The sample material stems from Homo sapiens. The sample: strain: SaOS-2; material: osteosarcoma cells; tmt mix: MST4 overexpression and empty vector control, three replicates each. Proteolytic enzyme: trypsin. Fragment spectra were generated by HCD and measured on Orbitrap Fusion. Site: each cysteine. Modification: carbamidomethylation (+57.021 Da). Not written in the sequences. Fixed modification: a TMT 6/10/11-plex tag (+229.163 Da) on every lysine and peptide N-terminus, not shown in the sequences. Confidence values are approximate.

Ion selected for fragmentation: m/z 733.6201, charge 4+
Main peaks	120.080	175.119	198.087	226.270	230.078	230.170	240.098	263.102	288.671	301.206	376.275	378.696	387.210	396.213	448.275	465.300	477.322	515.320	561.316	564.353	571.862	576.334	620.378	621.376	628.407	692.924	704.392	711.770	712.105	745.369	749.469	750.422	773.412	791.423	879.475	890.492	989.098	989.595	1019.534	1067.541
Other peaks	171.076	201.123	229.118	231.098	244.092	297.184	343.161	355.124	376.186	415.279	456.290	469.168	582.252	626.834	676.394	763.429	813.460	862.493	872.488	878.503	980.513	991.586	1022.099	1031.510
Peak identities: 621.376: y4, 576.334: b3, 376.275: y1, 791.423: b5, 477.322: y2, 448.275: b2, 890.492: b6, 750.422: y5, 230.170: tag ion, 704.392: b4, 773.412: b5-H2O, 564.353: y3, 1019.534: b7, 120.080: F immonium, 301.206: b1, 1067.541: y8, 230.078: int DN, 263.102: int FD, 231.098: int TE, 343.161: int DNL, 872.488: b6-H2O, 763.429: a5, 862.493: a6, 201.123: int IS, 676.394: a4, 980.513: y7, 244.092: int QD, 376.186: int LFD, 229.118: int VE
Best match: AFQQSVEQDNLFDISTEEGSTK
Confidence: almost certain, 99%
Modifications: only the fixed ones | Explained intensity: 54% | Bonds covered: 14 of 21 | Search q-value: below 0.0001 | Protein: Protein RRP5 homolog (PDCD11, Q14690) | Order not fixed by the main ion series: Q8-I14, T16-E17